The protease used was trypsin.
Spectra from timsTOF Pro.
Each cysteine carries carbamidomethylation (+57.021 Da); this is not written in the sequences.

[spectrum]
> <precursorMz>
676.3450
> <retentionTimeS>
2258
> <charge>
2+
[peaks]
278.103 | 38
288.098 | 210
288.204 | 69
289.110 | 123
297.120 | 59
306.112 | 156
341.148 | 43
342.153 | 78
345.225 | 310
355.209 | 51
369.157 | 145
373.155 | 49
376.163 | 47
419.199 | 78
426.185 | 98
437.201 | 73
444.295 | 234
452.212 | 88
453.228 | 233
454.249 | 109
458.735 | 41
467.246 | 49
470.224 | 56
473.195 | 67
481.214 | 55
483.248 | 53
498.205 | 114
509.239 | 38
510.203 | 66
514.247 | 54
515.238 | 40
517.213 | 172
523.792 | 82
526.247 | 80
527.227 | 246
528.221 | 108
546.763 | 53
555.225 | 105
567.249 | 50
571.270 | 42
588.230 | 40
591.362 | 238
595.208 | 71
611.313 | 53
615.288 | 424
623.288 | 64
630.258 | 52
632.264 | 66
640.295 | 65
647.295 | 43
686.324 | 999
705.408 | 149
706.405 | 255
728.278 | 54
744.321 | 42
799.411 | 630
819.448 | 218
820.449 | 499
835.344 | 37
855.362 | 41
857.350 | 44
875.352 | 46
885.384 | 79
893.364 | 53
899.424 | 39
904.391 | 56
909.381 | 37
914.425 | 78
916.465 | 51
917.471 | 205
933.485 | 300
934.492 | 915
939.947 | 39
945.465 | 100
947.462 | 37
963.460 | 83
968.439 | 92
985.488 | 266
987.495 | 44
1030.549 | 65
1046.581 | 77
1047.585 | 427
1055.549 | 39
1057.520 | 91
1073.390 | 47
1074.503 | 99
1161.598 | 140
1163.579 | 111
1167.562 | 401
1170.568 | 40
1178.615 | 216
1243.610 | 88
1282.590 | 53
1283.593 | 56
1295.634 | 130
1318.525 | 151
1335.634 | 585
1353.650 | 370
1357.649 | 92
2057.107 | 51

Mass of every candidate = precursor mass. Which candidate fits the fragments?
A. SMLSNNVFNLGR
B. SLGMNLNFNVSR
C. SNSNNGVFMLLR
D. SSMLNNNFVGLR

Candidate D. b and y ions with a match: 6 for A, 0 for B, 2 for C and 12 for D.

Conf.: 99%
Matched peaks:
ion	m/z
y2	288.204
y3	345.225
y4	444.295
y5	591.362
y6	705.408
y7	819.448
y8	933.485
y8^2	467.246
y9	1046.581
y9^2	523.792
b3	306.112
b4	419.199
y8-NH3	916.465
y8-NH3^2	458.735
b3-H2O	288.098
b6-NH3	630.258